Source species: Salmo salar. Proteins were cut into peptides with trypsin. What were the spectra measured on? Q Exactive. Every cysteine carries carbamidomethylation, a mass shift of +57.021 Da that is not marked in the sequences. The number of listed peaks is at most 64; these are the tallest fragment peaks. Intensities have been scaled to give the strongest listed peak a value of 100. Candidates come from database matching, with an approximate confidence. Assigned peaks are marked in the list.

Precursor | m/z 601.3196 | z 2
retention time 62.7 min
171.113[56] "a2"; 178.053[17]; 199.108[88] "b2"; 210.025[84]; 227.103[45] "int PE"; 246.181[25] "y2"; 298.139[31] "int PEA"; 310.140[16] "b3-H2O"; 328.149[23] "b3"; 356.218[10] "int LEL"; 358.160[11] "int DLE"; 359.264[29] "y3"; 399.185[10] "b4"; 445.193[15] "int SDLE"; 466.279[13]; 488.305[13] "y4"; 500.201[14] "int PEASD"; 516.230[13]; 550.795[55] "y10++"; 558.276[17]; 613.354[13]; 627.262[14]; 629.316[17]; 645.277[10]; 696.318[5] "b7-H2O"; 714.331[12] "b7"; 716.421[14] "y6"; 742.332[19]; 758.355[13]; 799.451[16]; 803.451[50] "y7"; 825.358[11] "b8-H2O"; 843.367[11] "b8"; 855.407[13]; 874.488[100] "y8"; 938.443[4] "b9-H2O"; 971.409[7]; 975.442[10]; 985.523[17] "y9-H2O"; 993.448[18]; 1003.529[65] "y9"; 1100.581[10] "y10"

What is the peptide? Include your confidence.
{"TPEASDLELVK": "99%"}

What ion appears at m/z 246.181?
m/z 246.181 is y2: the last 2 residues (VK), charge 1+.

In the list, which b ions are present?
b2, b3, b4, b7 and b8.